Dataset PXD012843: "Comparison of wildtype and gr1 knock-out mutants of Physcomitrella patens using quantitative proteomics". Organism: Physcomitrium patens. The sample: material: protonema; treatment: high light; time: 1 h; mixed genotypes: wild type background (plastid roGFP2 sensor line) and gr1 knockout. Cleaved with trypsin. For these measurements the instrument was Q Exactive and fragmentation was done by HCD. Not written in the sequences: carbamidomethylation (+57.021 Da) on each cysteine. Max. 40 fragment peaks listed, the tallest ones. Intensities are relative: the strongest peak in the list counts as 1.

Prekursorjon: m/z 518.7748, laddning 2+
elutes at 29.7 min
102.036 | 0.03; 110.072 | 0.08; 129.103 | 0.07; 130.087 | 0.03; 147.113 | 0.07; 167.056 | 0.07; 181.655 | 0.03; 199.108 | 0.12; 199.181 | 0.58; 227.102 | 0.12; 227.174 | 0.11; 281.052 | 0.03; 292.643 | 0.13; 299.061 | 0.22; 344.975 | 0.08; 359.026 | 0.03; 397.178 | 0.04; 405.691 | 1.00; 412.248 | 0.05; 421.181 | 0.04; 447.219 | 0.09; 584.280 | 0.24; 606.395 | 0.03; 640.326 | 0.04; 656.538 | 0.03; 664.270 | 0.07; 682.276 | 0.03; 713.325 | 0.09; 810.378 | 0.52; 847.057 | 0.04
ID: LLPEHGNEK
Est. probability: 0.99
Modifications: none
Elemental formula: C45H73N13O15
Monoisotopic mass: 1035.5349 Da
Error: +0.1 ppm
Cleavages seen: 5 of 8
Observed mass: 1035.535 Da
Fragment assignments: 110.072 immonium H, 129.103 y1-H2O, 130.087 y1-NH3, 147.113 y1, 199.108 PE-CO internal, 199.181 a2, 227.102 PE internal, 227.174 b2, 292.643 y5++, 397.178 y7-NH3++, 405.691 y7++, 421.181 PEHG internal, 447.219 y4, 584.280 y5, 664.270 PEHGNE internal, 713.325 y6, 810.378 y7